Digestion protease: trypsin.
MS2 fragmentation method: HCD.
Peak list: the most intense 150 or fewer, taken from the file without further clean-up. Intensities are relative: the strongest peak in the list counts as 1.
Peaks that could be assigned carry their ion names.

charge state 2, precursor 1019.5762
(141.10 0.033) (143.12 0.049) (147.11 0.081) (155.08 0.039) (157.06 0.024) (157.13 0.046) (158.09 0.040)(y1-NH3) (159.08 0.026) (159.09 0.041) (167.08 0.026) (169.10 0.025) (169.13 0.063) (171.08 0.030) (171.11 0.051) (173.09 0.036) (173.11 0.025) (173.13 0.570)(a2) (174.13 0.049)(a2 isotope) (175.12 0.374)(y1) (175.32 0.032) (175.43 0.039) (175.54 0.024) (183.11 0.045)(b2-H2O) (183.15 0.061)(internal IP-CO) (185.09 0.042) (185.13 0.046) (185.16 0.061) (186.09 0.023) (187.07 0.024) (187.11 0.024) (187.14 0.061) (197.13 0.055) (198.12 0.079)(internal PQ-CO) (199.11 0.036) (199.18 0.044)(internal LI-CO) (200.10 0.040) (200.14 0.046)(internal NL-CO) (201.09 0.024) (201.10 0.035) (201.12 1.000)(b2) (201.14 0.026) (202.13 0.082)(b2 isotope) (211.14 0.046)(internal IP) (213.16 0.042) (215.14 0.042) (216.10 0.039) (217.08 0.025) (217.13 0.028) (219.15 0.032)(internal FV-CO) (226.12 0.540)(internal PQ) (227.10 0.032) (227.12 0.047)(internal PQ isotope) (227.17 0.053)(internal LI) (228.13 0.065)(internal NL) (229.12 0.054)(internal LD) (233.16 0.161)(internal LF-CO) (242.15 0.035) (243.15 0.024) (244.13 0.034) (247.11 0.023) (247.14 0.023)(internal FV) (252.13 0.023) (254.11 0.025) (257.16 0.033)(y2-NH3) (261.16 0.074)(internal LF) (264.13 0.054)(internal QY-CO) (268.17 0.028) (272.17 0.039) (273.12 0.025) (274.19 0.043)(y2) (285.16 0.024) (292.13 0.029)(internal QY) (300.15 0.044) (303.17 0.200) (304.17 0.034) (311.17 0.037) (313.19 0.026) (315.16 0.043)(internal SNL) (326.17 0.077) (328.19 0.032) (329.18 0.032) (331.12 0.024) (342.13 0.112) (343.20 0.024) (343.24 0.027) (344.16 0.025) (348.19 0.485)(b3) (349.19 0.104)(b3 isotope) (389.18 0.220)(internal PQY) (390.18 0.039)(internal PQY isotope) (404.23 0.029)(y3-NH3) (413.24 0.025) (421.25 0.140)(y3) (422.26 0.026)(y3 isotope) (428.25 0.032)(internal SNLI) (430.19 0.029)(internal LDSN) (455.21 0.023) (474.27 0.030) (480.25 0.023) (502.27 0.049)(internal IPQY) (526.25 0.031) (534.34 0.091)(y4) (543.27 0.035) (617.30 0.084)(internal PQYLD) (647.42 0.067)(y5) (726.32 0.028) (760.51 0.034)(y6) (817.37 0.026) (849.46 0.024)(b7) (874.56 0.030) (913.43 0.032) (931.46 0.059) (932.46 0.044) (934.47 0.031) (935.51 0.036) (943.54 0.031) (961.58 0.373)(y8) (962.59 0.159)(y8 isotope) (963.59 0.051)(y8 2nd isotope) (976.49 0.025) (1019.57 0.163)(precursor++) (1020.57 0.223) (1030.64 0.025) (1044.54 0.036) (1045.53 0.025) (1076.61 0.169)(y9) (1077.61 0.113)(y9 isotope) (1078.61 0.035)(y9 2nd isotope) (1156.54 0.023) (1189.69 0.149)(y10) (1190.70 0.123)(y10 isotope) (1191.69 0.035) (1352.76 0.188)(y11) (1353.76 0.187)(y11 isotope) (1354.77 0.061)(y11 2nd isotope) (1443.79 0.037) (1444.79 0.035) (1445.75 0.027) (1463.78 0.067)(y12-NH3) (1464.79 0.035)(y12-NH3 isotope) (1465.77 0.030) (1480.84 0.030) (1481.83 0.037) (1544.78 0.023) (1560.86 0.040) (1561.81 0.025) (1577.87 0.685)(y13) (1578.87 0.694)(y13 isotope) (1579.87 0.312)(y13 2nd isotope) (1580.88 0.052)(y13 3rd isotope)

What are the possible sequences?
SLFIPQYLDSNLIIFVR
Confidence: 0.99
Next best: none found

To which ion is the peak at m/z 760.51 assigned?
The peak at m/z 760.51 is assigned to y6, which represents the last 6 residues (LIIFVR), charge 1+.

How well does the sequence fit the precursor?
The m/z calculates to 1019.5722, so the error is +3.9 ppm.